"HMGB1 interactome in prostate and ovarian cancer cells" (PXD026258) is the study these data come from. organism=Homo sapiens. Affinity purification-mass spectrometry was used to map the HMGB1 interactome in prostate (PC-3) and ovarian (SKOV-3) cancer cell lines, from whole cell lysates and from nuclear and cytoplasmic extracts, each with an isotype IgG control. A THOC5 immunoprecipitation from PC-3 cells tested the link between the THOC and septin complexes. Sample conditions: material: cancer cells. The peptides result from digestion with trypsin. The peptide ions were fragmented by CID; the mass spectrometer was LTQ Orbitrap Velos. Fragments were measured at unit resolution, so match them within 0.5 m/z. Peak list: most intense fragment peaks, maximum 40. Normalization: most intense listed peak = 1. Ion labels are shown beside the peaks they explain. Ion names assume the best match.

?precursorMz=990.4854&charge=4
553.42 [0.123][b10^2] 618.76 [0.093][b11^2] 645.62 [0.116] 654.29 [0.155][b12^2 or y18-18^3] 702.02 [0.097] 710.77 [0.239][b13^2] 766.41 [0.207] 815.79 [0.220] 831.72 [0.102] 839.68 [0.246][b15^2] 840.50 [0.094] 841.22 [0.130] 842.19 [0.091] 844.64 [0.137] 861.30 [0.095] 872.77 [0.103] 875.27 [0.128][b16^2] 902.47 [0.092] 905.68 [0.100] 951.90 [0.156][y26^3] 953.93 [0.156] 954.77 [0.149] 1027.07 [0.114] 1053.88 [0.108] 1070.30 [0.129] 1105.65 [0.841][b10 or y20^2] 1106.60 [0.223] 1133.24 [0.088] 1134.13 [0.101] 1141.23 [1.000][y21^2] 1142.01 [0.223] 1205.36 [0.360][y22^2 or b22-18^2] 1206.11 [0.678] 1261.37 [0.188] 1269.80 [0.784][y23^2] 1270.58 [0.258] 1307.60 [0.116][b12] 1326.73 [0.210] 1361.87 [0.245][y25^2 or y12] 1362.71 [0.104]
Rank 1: TDLRFQSSAVMALQEACEAYLVGLFEDTNLCAIHAK as its M+1 isotope [strong, 90%]
Measured neutral mass: 3957.912 Da (M+1 peak)